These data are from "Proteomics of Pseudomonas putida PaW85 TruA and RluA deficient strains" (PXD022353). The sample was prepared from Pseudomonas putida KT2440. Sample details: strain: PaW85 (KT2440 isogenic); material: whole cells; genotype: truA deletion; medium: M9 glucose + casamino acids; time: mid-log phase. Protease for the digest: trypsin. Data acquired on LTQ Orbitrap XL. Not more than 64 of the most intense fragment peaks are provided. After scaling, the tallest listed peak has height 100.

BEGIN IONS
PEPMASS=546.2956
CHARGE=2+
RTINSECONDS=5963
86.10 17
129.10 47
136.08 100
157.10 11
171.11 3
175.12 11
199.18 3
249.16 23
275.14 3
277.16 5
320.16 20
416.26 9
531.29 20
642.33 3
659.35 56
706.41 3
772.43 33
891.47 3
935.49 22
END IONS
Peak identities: y1 = 175.12 | y3 = 416.26 | y4 = 531.29 | y5 = 659.35 | y6 = 772.43 | y7 = 935.49 | b2 = 157.10 | b3 = 320.16 | y5-NH3 = 642.33 | a2 = 129.10 | internal YL-CO = 249.16 | internal YL = 277.16 | imm(L/I) = 86.10 | imm(Y) = 136.08
Best candidate: GVYLQDQIR (prob. 99%)
Formula: C48H78N14O15
Calculated mass: 1090.5771 Da
Source protein: Outer membrane ferric siderophore receptor (PP_0267, Q88R67)
Residues: 408-416
Species: Pseudomonas putida